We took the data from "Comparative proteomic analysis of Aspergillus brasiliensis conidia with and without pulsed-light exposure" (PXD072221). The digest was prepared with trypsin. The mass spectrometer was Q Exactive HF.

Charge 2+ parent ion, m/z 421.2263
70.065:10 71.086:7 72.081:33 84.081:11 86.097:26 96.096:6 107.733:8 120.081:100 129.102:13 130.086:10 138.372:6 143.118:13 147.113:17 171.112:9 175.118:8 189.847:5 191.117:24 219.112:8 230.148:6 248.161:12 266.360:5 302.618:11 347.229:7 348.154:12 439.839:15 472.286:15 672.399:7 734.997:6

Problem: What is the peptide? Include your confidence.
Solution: FAEFVTK
Match confidence: very strong

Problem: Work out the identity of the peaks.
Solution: {"147.113": "y1", "248.161": "y2", "347.229": "y3", "219.112": "b2", "348.154": "b3", "129.102": "y1-H2O", "130.086": "y1-NH3", "230.148": "y2-H2O", "191.117": "a2", "72.081": "imm. V", "84.081": "imm. K-NH3", "120.081": "imm. F"}

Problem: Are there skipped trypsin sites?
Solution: No.

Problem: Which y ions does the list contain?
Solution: y1, y2 and y3.

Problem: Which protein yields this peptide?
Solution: Ornithine aminotransferase (ASPBRDRAFT_127157, A0A1L9UHF1), residues 106 to 112.

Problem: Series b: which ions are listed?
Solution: b2 and b3.